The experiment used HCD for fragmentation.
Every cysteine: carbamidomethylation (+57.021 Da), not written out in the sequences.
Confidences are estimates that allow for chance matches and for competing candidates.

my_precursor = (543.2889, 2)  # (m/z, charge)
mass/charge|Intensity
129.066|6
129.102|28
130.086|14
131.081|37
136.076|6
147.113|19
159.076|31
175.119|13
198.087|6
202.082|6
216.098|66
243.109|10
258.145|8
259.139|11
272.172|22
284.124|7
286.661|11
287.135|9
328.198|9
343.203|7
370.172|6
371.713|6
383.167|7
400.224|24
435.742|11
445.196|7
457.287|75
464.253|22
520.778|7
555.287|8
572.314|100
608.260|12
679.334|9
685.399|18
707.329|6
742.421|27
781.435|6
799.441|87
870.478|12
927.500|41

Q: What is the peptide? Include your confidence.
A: SAGAGGIDGKPR 0.99

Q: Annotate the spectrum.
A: 129.066 = int AG | 131.081 = a2 | 159.076 = b2 | 175.119 = y1 | 198.087 = b3-H2O | 216.098 = b3 | 243.109 = int GAGG | 259.139 = a4 | 272.172 = y2 | 287.135 = b4 | 343.203 = y6^2 | 371.713 = y7^2 | 383.167 = b6-H2O | 400.224 = y8^2 | 435.742 = y9^2 | 457.287 = y4 | 464.253 = y10^2 | 555.287 = y5-NH3 | 572.314 = y5 | 685.399 = y6 | 742.421 = y7 | 781.435 = y8-H2O | 799.441 = y8 | 870.478 = y9 | 927.500 = y10